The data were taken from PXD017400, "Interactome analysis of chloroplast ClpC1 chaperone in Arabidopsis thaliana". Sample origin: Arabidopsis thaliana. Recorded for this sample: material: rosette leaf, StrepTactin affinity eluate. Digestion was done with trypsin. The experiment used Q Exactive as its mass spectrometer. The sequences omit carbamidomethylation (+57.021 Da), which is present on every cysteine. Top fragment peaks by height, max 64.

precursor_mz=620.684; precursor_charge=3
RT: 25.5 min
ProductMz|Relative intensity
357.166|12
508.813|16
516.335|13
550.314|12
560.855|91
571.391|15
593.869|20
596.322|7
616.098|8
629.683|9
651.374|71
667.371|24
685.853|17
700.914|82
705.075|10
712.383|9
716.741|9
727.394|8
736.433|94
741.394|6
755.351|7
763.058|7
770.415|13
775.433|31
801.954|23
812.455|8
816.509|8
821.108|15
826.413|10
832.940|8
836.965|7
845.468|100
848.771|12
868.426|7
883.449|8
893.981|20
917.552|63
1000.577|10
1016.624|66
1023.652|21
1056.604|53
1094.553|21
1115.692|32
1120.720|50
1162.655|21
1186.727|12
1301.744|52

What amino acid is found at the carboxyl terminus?
Arginine, symbol R.

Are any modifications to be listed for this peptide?
The answer is no.

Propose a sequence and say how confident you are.
GISMAVDAVVTNLKSKAR, 99%

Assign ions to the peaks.
508.813 = y9++; 593.869 = y11++; 651.374 = y12++; 700.914 = y13++; 736.433 = y14++; 801.954 = y15++; 816.509 = y7; 826.413 = b9-H2O; 836.965 = y16-NH3++; 845.468 = y16++; 917.552 = y8; 1016.624 = y9; 1115.692 = y10; 1186.727 = y11; 1301.744 = y12

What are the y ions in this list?
y7, y8, y9, y10, y11, y12, y13, y14, y15 and y16.